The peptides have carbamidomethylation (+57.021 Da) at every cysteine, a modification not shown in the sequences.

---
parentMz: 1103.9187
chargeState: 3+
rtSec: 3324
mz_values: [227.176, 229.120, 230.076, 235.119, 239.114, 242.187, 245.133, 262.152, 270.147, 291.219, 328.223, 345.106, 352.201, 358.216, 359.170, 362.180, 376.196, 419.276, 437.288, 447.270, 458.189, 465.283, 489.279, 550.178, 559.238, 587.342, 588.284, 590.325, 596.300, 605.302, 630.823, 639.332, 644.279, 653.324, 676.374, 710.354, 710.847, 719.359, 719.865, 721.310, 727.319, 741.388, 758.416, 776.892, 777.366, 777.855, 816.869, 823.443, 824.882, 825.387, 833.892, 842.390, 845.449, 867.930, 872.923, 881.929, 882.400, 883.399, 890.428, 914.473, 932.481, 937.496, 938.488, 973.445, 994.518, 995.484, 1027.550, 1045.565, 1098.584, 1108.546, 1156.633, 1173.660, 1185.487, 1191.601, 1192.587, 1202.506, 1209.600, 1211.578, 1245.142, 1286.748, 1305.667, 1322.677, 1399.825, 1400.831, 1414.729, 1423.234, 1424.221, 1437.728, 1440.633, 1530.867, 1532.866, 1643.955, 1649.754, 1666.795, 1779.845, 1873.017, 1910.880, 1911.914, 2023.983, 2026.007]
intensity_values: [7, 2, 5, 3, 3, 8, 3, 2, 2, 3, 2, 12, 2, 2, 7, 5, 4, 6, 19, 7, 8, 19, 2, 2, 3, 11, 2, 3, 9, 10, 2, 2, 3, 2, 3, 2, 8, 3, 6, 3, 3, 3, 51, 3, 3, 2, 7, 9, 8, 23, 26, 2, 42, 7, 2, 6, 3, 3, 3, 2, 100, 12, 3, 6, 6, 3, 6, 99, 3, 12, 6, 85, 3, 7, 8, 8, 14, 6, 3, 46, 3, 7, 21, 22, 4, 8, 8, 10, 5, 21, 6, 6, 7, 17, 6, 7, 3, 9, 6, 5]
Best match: IITHPNFNGNTLDNDIMLIKLSSPATLNSR
Est. probability: 99%
Molecular formula: C144H237N41O46S; Calculated monoisotopic mass: 3308.7187 Da; Error: +4.7 ppm; Backbone bonds with an ion: 24 of 29; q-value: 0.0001; Neutral mass: 3308.734 Da; Residues whose order the peaks leave open: P5-N6, N14-D15, P24-A25, S29-R30
Labelled peaks:
- 262.15: y2
- 376.20: y3
- 489.28: y4
- 590.33: y5
- 758.42: y7
- 845.45: y8
- 932.48: y9
- 1045.57: y10
- 1173.66: y11
- 587.34: y11 2+
- 1286.75: y12
- 1399.83: y13
- 1530.87: y14
- 1643.96: y15
- 1873.02: y17
- 1423.23: y26 2+
- 227.18: b2
- 328.22: b3
- 465.28: b4
- 676.37: b6
- 823.44: b7
- 937.50: b8
- 994.52: b9
- 1108.55: b10
- 1209.60: b11
- 605.30: b11 2+
- 1322.68: b12
- 1437.73: b13
- 719.36: b13 2+
- 1666.80: b15
- 833.89: b15 2+
- 1779.85: b16
- 890.43: b16 2+
- 1910.88: b17
- 2023.98: b18
- 359.17: y3-NH3
- 741.39: y7-NH3
- 914.47: y9-H2O
- 1027.55: y10-H2O
- 1156.63: y11-NH3
- 1414.73: y26-NH3 2+
- 447.27: b4-H2O
- 1191.60: b11-H2O
- 1192.59: b11-NH3
- 596.30: b11-H2O 2+
- 1305.67: b12-NH3
- 653.32: b12-NH3 2+
- 710.35: b13-H2O 2+
- 710.85: b13-NH3 2+
- 1649.75: b15-NH3
- 824.88: b15-H2O 2+
- 825.39: b15-NH3 2+
- 881.93: b16-NH3 2+
- 437.29: a4
- 229.12: internal LD
- 230.08: internal DN
- 235.12: internal HP
- 239.11: internal TH
- 242.19: internal IK
- 245.13: internal IM
- 270.15: internal PAT
- 345.11: internal DND
- 352.20: internal ITH
- 358.22: internal IML
- 458.19: internal LDND
- 644.28: internal PNFNGN
- 1400.83: y13 isotope

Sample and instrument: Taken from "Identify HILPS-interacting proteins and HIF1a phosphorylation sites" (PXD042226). The sample was sourced from Homo sapiens. Recorded for this sample: material: in vitro kinase reaction (recombinant GST-HIF1a); treatment: kinase: PLK1 K82R (kinase-dead control). Proteins were cut into peptides with trypsin. Spectra were recorded on Q Exactive using HCD fragmentation.